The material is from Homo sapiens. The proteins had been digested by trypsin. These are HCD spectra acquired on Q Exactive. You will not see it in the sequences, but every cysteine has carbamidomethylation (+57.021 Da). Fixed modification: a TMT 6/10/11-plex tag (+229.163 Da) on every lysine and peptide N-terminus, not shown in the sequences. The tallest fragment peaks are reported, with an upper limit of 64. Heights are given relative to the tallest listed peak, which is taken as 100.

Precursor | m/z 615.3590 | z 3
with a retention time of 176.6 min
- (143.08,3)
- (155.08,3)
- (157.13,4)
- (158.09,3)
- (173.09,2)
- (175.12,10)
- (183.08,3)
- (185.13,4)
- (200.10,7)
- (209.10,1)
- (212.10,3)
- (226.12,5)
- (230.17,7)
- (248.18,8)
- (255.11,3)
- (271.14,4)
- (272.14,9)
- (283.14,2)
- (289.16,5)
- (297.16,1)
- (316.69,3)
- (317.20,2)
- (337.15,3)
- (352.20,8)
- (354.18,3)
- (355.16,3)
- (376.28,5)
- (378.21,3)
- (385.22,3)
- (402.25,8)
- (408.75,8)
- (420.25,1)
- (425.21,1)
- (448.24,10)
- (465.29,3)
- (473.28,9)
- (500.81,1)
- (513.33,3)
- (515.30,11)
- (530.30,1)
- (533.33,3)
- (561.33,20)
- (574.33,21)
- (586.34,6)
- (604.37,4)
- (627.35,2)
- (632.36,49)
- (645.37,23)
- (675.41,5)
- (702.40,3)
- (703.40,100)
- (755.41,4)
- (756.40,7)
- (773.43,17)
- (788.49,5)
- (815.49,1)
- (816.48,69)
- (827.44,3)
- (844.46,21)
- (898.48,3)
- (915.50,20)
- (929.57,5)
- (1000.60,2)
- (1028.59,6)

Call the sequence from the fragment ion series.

The neutral mass is 1843.055 Da for the 3+ precursor at m/z 615.3590.

y ladder, starting at 19.018 for water plus a proton, read from the C-terminus:
y1 175.12: +156.10 = R
y2 289.16: +114.04 = N
y3 402.25: +113.09 = L/I
y4 473.28: +71.03 = A
y5 574.33: +101.05 = T
y6 645.37: +71.04 = A
y7 773.43: +128.06 = Q
y8 844.46: +71.03 = A
y9 915.50: +71.04 = A
y10 1028.59: +113.09 = L/I
What is left from the last y ion to MH+: 815.47 = residues left unassigned

b series, read from the N-terminus, beginning at a proton (1.007):
b1 317.20: +316.19 = S with the terminal +229.16
b2 448.24: +131.04 = M
b3 561.33: +113.09 = L/I
b4 632.36: +71.03 = A
b5 703.40: +71.04 = A
b6 816.48: +113.08 = L/I
b7 929.57: +113.09 = L/I
b8 1000.60: +71.03 = A

The spectrum matches SMLAALIAAQATALNR, whose calculated mass is 1843.055 Da. Note that the steps do not separate L from I.

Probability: 99%
Ions assigned: 143.08 (AA internal), 155.08 (AT-H2O internal), 157.13 (LA-CO internal), 158.09 (y1-NH3), 173.09 (AT internal), 175.12 (y1), 185.13 (LA internal), 200.10 (AQ internal), 230.17 (cleaved tag), 271.14 (AAQ internal), 272.14 (y2-NH3), 289.16 (y2), 317.20 (b1), 378.21 (y7-H2O++), 385.22 (y3-NH3), 402.25 (y3), 420.25 (a2), 448.24 (b2), 473.28 (y4), 533.33 (a3), 561.33 (b3), 574.33 (y5), 604.37 (a4), 627.35 (y6-H2O), 632.36 (b4), 645.37 (y6), 675.41 (a5), 703.40 (b5), 755.41 (y7-H2O), 756.40 (y7-NH3), 773.43 (y7), 788.49 (a6), 816.48 (b6), 827.44 (y8-NH3), 844.46 (y8), 898.48 (y9-NH3), 915.50 (y9), 929.57 (b7), 1000.60 (b8), 1028.59 (y10)